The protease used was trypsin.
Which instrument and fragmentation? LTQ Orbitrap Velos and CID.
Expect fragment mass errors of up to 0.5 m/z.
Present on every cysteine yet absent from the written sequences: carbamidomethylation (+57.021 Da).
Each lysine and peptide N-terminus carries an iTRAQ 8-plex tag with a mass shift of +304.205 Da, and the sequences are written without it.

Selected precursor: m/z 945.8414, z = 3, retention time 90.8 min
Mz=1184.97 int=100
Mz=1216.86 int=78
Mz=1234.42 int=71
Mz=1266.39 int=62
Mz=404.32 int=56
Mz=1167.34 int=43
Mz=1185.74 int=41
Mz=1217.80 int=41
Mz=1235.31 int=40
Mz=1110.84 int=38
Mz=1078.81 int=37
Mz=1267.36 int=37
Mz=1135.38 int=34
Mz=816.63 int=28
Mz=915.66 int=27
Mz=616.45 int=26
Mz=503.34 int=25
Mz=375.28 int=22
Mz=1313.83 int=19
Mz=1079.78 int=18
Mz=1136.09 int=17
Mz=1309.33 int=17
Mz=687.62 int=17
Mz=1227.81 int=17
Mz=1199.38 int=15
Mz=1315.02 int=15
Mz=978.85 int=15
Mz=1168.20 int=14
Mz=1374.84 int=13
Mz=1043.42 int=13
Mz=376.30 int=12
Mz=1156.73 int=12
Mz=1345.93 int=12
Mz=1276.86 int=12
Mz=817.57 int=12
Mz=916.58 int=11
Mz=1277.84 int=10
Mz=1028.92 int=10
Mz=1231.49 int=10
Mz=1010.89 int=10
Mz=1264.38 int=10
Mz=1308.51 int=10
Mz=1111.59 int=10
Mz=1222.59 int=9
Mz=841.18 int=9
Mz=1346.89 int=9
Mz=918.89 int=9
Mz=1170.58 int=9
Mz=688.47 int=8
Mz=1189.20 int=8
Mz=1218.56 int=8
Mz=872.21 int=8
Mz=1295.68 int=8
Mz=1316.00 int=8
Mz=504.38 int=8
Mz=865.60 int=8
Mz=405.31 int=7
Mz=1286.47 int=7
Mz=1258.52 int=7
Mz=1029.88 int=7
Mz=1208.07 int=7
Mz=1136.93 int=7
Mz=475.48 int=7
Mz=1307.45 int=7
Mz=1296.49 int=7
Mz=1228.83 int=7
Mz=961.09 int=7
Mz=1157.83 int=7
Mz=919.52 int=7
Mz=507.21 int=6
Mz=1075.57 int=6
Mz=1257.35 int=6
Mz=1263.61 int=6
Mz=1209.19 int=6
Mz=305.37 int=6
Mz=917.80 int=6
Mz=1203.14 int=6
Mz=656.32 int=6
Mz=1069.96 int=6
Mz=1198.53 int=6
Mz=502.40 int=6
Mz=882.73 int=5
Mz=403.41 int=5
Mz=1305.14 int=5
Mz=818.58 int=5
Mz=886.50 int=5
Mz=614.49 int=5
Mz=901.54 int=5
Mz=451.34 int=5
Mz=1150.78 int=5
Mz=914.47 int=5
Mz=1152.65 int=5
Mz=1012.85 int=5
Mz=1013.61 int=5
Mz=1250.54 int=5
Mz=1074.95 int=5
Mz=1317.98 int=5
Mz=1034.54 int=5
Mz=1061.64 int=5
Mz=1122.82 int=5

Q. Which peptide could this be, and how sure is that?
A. VVLAEVIQAFSAPENAVRM(+15.99)DEAR (0.90)

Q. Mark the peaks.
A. 375.28 -> y3, 961.09 -> y17^2+, 1010.89 -> y18^2+, 1110.84 -> y20^2+, 1167.34 -> y21^2+, 1216.86 -> y22^2+, 404.32 -> b1, 503.34 -> b2, 616.45 -> b3, 687.62 -> b4, 816.63 -> b5, 915.66 -> b6, 1156.73 -> b8, 1227.81 -> b9, 1231.49 -> b20^2+, 1295.68 -> b21^2+, 475.48 -> a2, 1374.84 -> b10 or y12, 405.31 -> b1 M+1, 504.38 -> b2 M+1, 688.47 -> b4 M+1, 817.57 -> b5 M+1, 916.58 -> b6 M+1, 1157.83 -> b8 M+1, 1228.83 -> b9 M+1

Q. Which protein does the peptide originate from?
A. Protein C10 (Grcc10, A6ILJ7, Rattus norvegicus), residues 18 to 40 (other genes whose proteins hold it: 2).

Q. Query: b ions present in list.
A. b1, b2, b3, b4, b5, b6, b8, b9, b20 and b21.

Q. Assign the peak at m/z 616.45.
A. The signal at m/z 616.45 is annotated b3: the first 3 residues (VVL), charge 1+.